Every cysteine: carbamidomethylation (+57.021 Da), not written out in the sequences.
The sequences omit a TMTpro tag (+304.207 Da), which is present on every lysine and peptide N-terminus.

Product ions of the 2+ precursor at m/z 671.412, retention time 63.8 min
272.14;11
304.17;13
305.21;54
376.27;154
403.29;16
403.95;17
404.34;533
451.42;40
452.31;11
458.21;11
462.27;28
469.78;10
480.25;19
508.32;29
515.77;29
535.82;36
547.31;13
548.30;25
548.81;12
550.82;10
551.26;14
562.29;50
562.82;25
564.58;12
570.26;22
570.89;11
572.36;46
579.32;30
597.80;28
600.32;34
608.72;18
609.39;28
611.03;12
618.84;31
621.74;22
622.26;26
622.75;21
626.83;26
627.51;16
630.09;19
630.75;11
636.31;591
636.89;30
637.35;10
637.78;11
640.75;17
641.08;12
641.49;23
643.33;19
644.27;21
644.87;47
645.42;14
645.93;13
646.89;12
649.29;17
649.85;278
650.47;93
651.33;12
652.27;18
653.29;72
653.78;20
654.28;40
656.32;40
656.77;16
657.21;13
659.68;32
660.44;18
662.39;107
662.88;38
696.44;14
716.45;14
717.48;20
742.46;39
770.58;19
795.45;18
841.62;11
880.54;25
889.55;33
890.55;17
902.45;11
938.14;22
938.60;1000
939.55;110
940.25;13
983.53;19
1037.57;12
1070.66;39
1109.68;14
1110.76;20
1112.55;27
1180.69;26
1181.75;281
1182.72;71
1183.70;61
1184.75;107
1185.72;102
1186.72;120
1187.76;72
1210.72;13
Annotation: 376.27 [a1], 404.34 [b1], 600.32 [b3], 662.39 [precursor-18^2], 742.46 [y7], 938.60 [y9], 939.55 [y9 M+1], 1070.66 [b8]
Match: VPVAVNVSPR (0.99)
PTMs: only the fixed ones; Molecular formula: C54[13C]7H105N15[15N]2O16; Calculated monoisotopic mass: 1340.8101 Da; Bonds covered: 3 of 9; Order taken from the database: P2-V3, A4-S8, P9-R10

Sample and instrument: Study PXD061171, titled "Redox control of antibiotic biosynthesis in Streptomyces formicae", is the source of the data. The sample comes from Streptomyces formicae. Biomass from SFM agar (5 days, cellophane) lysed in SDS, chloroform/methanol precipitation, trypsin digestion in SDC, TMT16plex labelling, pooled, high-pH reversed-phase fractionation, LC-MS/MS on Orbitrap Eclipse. Sample conditions: material: whole-cell biomass; medium: SFM agar; time: 5 days growth. The peptides result from digestion with trypsin. Instrument: Orbitrap Eclipse (fragmentation by CID). Fragments were measured at unit resolution, so match them within 0.5 m/z.